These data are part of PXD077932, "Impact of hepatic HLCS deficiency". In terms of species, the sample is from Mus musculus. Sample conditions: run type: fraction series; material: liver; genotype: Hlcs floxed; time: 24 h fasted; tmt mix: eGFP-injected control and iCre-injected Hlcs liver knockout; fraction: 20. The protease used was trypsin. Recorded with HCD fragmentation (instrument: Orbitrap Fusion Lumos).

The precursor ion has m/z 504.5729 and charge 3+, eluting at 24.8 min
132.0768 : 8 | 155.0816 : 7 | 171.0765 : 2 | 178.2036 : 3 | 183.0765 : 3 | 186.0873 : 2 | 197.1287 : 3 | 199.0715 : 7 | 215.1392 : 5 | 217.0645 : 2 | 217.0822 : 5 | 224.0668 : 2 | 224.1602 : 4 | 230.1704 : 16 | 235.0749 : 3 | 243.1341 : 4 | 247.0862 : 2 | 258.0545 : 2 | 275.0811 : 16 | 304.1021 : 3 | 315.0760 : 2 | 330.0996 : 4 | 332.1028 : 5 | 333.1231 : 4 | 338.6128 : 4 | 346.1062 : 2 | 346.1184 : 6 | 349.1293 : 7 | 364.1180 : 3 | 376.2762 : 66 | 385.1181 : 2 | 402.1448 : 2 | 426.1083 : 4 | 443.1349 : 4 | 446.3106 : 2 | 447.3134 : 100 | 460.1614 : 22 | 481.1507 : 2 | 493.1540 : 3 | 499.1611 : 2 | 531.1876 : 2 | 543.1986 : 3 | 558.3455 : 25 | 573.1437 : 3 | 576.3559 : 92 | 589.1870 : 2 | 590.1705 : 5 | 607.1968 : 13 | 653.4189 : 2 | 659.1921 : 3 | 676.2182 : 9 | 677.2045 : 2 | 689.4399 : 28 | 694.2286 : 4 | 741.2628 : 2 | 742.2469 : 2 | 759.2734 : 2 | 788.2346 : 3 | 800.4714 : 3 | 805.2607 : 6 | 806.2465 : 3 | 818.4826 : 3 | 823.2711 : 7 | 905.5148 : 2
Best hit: NC[Carbamidomethyl]GQM[Oxidation]SEIEAK[TMT6plex] (confidence 99%)
Precursor mass error: +0.7 ppm; Matched intensity: 87%; Cleavages seen: 9 of 10; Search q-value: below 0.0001; Protein: Talin-1 (Tln1, P26039); Organism: Mus musculus; Neutral mass: 1510.697 Da; Residues whose order the peaks leave open: N1-C2
Assignments: 376.2762 -> y1; 447.3134 -> y2; 224.1602 -> y2^2; 576.3559 -> y3; 689.4399 -> y4; 818.4826 -> y5; 905.5148 -> y6; 275.0811 -> b2; 332.1028 -> b3; 460.1614 -> b4; 607.1968 -> b5; 694.2286 -> b6; 823.2711 -> b7; 558.3455 -> y3-18; 800.4714 -> y5-18; 258.0545 -> b2-17; 315.0760 -> b3-17; 443.1349 -> b4-17; 543.1986 -> b5-64; 589.1870 -> b5-18; 590.1705 -> b5-17; 676.2182 -> b6-18; 677.2045 -> b6-17; 759.2734 -> b7-64; 805.2607 -> b7-18; 806.2465 -> b7-17; 247.0862 -> a2; 186.0873 -> internal GQ; 199.0715 -> internal SE-18; 215.1392 -> internal EI-28; 217.0645 -> internal M[Oxidation]S-18; 217.0822 -> internal SE; 235.0749 -> internal M[Oxidation]S; 243.1341 -> internal EI; 333.1231 -> internal GQM[Oxidation]; 346.1062 -> internal M[Oxidation]SE-18; 346.1184 -> internal C[Carbamidomethyl]GQ; 364.1180 -> internal M[Oxidation]SE; 493.1540 -> internal C[Carbamidomethyl]GQM[Oxidation]; 230.1704 -> whole tag